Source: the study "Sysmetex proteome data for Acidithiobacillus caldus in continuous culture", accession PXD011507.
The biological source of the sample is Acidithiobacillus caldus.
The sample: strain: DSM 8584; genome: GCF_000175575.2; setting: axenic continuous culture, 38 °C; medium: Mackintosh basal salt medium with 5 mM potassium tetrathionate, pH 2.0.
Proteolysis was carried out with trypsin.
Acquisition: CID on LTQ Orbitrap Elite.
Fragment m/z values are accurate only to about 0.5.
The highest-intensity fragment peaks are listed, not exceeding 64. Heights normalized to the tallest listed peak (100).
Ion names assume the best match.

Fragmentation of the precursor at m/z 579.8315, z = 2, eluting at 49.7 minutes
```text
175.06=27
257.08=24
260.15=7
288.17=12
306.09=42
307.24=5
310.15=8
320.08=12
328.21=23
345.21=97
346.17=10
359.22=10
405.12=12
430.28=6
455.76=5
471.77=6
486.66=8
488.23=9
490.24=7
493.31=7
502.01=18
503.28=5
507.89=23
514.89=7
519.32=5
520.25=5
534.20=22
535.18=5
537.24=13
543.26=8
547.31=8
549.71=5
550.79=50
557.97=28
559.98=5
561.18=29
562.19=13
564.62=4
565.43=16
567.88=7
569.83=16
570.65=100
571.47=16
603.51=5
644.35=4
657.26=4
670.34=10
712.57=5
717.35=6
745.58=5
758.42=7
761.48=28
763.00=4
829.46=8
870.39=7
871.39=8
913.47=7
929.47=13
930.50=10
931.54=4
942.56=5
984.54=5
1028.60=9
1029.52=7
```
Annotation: {"y1 +R": 175.06, "y2 +L": 288.17, "y3 +A": 359.22, "y4 +A": 430.28, "y5 +I": 543.26, "y6 +T": 644.35, "y7 +N": 758.42, "y8 +A": 829.46, "y9 +I": 942.56, "y9++": 471.77, "b9": 871.39, "b10 +L": 984.54, "prec-H2O++": 570.65}
Suggested sequence: SEIANTIAALR
ID confidence: 99%
Mods: none; Theoretical neutral mass: 1157.6404 Da; Mass error: +6.9 ppm; Share of listed intensity explained: 23%; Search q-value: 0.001; From protein: Dimethylmenaquinone methyltransferase (BAE27_02565, A0A1E7YQ40); Protein's organism: Acidithiobacillus caldus; Neutral mass: 1157.648 Da